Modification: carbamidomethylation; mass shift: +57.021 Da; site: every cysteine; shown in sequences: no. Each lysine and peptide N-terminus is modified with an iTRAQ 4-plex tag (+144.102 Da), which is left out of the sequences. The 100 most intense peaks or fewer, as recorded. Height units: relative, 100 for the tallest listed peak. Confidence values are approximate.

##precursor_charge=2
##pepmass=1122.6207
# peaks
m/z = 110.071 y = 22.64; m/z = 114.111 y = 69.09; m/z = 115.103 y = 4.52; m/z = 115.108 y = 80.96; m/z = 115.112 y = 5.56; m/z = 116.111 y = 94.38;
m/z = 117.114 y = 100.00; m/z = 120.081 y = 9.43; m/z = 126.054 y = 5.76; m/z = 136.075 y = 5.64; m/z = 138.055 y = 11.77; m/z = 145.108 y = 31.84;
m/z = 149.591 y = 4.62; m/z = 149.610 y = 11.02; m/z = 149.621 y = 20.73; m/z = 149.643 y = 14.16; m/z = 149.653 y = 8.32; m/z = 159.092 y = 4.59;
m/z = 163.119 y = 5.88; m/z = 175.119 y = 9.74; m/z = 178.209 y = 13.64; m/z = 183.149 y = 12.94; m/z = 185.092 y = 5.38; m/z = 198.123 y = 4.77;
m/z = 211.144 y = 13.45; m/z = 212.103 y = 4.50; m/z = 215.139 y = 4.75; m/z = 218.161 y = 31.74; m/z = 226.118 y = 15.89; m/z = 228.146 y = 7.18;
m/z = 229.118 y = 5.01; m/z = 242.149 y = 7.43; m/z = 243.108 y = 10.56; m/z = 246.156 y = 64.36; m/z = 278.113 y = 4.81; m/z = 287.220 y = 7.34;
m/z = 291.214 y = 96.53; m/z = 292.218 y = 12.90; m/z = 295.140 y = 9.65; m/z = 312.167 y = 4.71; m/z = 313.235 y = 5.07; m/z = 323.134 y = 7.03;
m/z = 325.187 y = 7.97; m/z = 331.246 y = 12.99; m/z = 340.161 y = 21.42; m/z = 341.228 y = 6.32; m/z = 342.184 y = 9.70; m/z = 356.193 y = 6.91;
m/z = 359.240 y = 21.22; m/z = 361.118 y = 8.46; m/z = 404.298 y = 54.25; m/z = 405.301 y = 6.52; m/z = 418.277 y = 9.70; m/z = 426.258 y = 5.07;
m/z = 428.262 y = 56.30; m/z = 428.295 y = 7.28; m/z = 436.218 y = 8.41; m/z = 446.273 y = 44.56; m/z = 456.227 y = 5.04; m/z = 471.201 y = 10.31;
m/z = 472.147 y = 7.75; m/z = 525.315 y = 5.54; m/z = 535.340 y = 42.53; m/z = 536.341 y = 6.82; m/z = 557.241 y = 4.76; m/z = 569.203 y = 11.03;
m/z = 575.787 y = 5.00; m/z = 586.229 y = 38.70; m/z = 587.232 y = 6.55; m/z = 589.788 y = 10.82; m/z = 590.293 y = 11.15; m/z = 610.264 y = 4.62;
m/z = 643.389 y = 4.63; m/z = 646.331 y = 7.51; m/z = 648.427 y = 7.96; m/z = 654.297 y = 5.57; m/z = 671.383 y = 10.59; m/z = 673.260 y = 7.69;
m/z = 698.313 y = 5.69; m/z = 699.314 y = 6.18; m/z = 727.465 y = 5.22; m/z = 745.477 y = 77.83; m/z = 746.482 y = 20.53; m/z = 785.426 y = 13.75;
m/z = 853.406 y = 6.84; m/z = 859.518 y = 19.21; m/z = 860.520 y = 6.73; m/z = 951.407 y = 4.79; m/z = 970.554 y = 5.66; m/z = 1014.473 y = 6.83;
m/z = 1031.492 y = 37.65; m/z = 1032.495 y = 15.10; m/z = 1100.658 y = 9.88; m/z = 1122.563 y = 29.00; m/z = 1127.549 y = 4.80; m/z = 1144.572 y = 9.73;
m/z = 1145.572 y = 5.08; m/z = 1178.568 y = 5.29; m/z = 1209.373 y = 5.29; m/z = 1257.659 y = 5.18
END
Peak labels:
114.111,reporter
115.103,reporter
115.108,reporter
115.112,reporter
116.111,reporter
117.114,reporter
145.108,tag ion
183.149,internal PL-CO
185.092,internal SP
198.123,internal PQ-CO
211.144,internal PL
212.103,internal NP
218.161,a1
226.118,internal PQ
229.118,internal DI
242.149,internal LQ
243.108,internal QN
246.156,b1
291.214,y1
292.218,y1 isotope
325.187,internal NPL
331.246,a2
340.161,internal PQN
341.228,b2-H2O
342.184,internal PLM
356.193,internal LQN
359.240,b2
361.118,internal NMD
404.298,y2
405.301,y2 isotope
418.277,a3
428.262,b3-H2O
446.273,b3
456.227,internal NPLM
471.201,internal PQNM
525.315,b4-H2O
535.340,y3
536.341,y3 isotope
586.229,internal PQNMD
587.232,internal PQNMD isotope
643.389,a5
648.427,y4
671.383,b5
699.314,internal PQNMDI
745.477,y5
746.482,y5 isotope
785.426,b6
859.518,y6
860.520,y6 isotope
970.554,y7-NH3
1014.473,b8-NH3
1031.492,b8
1032.495,b8 isotope
1100.658,y8
1127.549,b9-NH3
1144.572,b9
1145.572,b9 isotope
1257.659,b10
Sequence: TISPQNMDILQNPLMIK (confidence 99%)
Chemical formula: C93[13C]6H170N24[15N]2O28S2
Precursor error: +0.3 ppm
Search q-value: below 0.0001
Organism: Mus musculus
Neutral mass: 2243.227 Da

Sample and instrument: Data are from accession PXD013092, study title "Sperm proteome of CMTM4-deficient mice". The sample originates from Mus musculus. Conditions of this sample: material: sperm; itraq mix: Cmtm4 knockout and wild type. The digesting enzyme was trypsin. Acquisition instrument: Q Exactive.